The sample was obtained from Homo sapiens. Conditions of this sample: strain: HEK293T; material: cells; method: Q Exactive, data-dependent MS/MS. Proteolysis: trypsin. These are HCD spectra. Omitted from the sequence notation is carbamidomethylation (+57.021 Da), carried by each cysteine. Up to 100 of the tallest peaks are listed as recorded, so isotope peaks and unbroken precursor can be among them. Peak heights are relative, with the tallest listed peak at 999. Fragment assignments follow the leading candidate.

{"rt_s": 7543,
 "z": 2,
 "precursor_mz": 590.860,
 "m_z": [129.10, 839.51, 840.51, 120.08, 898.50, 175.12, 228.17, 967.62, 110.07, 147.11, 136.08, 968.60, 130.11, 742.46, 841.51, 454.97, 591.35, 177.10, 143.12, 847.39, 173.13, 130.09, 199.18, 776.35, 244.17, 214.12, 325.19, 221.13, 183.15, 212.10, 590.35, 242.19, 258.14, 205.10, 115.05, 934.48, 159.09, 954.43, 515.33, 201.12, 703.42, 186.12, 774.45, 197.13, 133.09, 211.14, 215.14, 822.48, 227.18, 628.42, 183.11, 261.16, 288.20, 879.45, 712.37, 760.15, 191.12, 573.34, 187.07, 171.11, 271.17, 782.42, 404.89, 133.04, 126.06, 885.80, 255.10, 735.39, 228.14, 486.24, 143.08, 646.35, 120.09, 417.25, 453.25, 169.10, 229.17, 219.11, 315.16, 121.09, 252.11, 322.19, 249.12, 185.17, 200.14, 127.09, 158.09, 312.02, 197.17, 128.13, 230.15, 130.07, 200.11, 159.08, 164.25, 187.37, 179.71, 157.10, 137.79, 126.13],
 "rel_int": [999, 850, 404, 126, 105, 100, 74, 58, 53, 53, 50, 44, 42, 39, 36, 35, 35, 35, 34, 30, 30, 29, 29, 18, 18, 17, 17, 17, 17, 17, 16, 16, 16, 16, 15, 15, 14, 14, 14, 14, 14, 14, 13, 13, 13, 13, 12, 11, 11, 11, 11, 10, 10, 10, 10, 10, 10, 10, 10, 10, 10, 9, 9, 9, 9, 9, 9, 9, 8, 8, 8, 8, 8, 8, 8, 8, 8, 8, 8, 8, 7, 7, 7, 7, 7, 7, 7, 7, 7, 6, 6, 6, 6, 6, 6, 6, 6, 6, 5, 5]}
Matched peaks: b1 at 115.05, y1-NH3 at 158.09, y1 at 175.12, a2 at 186.12, b2 at 214.12, y2-NH3 at 271.17, y2 at 288.20, b3-NH3 at 325.19, y4 at 515.33, y5 at 628.42, y6 at 742.46, y7-NH3 at 822.48, y7 at 839.51, y7 iso1 at 840.51, y7 iso2 at 841.51
Sequences that fit:
  [+43.0058]-AVKPNLQVLR - very likely
Molecular formula: C52H93N17O14
Bond coverage: 8 of 9
Observed mass: 1179.705 Da
Order taken from the database: Q7-V8